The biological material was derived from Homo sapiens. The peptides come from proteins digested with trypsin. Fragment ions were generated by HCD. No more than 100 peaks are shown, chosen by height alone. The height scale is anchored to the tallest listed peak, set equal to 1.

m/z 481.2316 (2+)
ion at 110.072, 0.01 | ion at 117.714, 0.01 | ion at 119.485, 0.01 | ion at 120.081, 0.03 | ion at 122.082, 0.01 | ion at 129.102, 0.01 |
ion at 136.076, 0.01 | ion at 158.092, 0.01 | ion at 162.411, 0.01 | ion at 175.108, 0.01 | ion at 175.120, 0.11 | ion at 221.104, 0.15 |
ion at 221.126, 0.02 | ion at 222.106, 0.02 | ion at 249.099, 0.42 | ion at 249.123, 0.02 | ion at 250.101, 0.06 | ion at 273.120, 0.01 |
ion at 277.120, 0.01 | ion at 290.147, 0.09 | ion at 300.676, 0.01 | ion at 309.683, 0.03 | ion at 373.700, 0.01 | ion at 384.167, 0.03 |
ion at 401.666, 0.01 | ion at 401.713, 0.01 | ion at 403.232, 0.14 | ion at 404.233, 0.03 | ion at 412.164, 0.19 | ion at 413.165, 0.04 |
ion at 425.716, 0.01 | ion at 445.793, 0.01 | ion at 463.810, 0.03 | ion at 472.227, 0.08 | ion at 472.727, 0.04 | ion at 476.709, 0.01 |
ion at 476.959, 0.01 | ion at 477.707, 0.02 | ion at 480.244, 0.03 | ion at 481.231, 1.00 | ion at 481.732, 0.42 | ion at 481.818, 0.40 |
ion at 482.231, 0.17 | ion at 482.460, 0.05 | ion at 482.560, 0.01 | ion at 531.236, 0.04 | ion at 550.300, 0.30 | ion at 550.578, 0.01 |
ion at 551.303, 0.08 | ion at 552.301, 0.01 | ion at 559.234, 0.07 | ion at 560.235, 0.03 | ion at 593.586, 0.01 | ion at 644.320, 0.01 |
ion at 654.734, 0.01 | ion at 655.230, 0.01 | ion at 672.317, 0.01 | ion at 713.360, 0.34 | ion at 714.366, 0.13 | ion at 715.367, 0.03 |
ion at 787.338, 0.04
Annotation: 481.23 parent++, 249.10 b2, 481.73 parent++ isotope, 713.36 y5, 550.30 y4, 412.16 b3, 482.23 parent++ 2nd isotope, 221.10 a2, 403.23 y3, 714.37 y5 isotope, 175.12 y1, 290.15 y2, 551.30 y4 isotope, 472.23 parent-H2O++, 559.23 b4, 250.10 b2 isotope, 413.17 b3 isotope, 531.24 a4, 787.34 b6, 472.73 parent-H2O++ isotope, 120.08 immonium F, 715.37 y5 2nd isotope, 404.23 y3 isotope, 384.17 a3, 560.24 b4 isotope, 222.11 a2 isotope, 425.72 y6++, 110.07 immonium H, 672.32 b5, 644.32 a5, 136.08 immonium Y, 273.12 y2-NH3, 552.30 y4 2nd isotope, 158.09 y1-NH3
First choice: [Gln->pyro-Glu]-QHYFIDR (99%)
Mods: cyclisation to pyroglutamate on the N-terminus
Calculated mass: 960.4454 Da
Error: +3.4 ppm
Intensity explained: 85%
Bond coverage: 6 of 6
Neutral mass: 960.449 Da
Residues whose order the peaks leave open: none